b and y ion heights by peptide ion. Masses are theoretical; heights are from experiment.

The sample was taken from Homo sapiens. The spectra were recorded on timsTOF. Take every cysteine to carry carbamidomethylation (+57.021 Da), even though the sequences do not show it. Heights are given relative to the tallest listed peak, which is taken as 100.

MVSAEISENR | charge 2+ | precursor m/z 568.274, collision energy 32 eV
318.148, 69 b3;
418.204, 55 y3;
505.237, 36 y4;
518.228, 39 b5;
618.321, 82 y5;
747.363, 48 y6;
818.400, 100 y7;
905.432, 63 y8;
1004.501, 39 y9

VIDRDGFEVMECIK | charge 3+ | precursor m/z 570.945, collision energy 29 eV
420.228, 84 y3;
549.270, 40 y4;
680.311, 60 y5;
692.323, 67 y11^2+;
749.837, 46 y12^2+;
803.405, 39 b7;
806.379, 100 y13^2+;
932.447, 55 b8

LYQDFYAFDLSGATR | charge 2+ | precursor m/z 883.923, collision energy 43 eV
277.155, 21 b2;
404.225, 27 y4;
491.257, 52 y5;
520.240, 37 b4;
604.341, 36 y6;
667.309, 17 b5;
719.368, 100 y7;
830.372, 12 b6;
866.437, 45 y8;
901.409, 11 b7;
937.474, 59 y9;
1048.477, 30 b8;
1100.537, 29 y10;
1362.632, 28 y12;
1363.620, 18 b11

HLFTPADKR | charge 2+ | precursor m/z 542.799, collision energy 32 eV
251.150, 23 b2;
303.214, 24 y2;
398.219, 34 b3;
418.241, 21 y3;
499.266, 9 b4;
586.331, 6 y5;
687.378, 32 y6;
782.383, 31 b7;
834.447, 100 y7;
910.478, 11 b8;
947.531, 37 y8

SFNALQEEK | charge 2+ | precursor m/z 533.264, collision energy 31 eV
349.151, 100 b3;
405.198, 19 y3;
533.257, 74 y4;
533.272, 60 b5;
646.341, 21 y5;
717.378, 87 y6;
831.421, 89 y7;
978.489, 90 y8

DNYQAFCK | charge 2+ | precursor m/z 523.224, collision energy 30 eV
307.143, 100 y2;
393.140, 58 b3;
454.212, 67 y3;
525.249, 57 y4;
653.308, 41 y5;
816.371, 85 y6

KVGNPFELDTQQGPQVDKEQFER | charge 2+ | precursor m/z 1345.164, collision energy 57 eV
399.235, 100 b4;
451.230, 54 y3;
579.289, 12 y4;
772.399, 59 b7;
836.426, 13 y6;
885.483, 42 b8;
1000.510, 45 b9;
1275.633, 22 y10

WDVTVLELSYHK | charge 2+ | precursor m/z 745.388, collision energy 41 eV
284.172, 88 y2;
302.114, 42 b2;
401.182, 75 b3;
447.235, 100 y3;
502.230, 92 b4;
534.267, 55 y4;
601.298, 52 b5;
647.351, 69 y5;
776.394, 57 y6;
843.425, 46 b7;
889.478, 61 y7;
988.546, 44 y8;
1043.541, 33 b9;
1089.594, 64 y9;
1188.662, 21 y10;
1303.689, 32 y11

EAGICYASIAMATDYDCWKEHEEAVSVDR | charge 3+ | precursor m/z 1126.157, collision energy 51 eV
371.193, 48 b4;
476.246, 50 y4;
531.223, 53 b5;
575.315, 74 y5;
646.352, 40 y6;
649.820, 45 y11^2+;
694.286, 100 b6;
765.324, 15 b7;
775.394, 56 y7;
852.356, 32 b8;
904.437, 23 y8;
965.440, 37 b9;
1019.434, 72 y16^2+;
1036.477, 13 b10;
1069.958, 68 y17^2+;
1105.476, 42 y18^2+;
1170.539, 46 y10;
1170.997, 47 y19^2+;
1206.515, 70 y20^2+;
1298.634, 21 y11;
1306.573, 38 y22^2+;
1342.092, 43 y23^2+;
1423.623, 36 y24^2+;
1503.639, 28 y25^2+;
1644.744, 48 y13

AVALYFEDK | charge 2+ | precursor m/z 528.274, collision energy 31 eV
391.182, 92 y3;
538.251, 100 y4;
701.314, 48 y5;
814.398, 65 y6;
885.435, 53 y7;
909.435, 95 b8;
984.504, 45 y8

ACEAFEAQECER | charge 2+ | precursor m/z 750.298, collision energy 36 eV
361.118, 42 b3;
432.155, 98 b4;
464.192, 35 y3;
579.223, 100 b5;
593.235, 45 y4;
708.266, 22 b6;
721.293, 58 y5;
779.303, 30 b7;
792.331, 65 y6;
907.361, 16 b8;
921.373, 61 y7;
1068.442, 43 y8;
1139.479, 40 y9;
1268.521, 26 y10